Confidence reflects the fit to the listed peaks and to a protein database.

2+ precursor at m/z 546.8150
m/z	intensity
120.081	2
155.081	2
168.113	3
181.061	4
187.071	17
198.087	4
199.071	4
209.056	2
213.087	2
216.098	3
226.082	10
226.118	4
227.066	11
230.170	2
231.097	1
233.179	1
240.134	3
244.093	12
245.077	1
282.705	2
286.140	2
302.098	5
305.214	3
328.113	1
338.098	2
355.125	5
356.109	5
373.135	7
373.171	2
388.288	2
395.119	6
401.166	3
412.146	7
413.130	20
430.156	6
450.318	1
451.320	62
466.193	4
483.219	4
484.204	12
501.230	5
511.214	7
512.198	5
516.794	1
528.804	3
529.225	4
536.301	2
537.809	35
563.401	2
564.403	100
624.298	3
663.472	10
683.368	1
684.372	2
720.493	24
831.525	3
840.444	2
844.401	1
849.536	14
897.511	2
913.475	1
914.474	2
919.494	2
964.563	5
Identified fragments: y1 at 451.320, y2 at 564.403, y3 at 663.472, y4 at 720.493, y5 at 849.536, y6 at 964.563, b2 at 244.093, b3 at 373.135, b4 at 430.156, b5 at 529.225, y5-H2O at 831.525, b2-H2O at 226.082, b2-NH3 at 227.066, b3-H2O at 355.125, b3-NH3 at 356.109, b4-H2O at 412.146, b4-NH3 at 413.130, b5-H2O at 511.214, b5-NH3 at 512.198, b6-H2O at 624.298, a2 at 216.098, a5 at 501.230, precursor-H2O^2+ at 537.809, internal EG at 187.071, internal DE at 245.077, internal EGV at 286.140, internal DEG at 302.098, internal DEGV at 401.166, cleaved tag at 305.214
Hits:
1. QDEGVLK[TMTpro] | very high, 99%
Mass error: +0.7 ppm | Explained intensity: 81% | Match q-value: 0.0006 | Protein's organism: Mus musculus | Stretches of unproven order: none

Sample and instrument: Material from Mus musculus was analysed. Experimental condition: extract: streptavidin-enriched biotinylated proteins; fraction: fraction 1. Proteolytic enzyme: trypsin. The fragmentation method was HCD.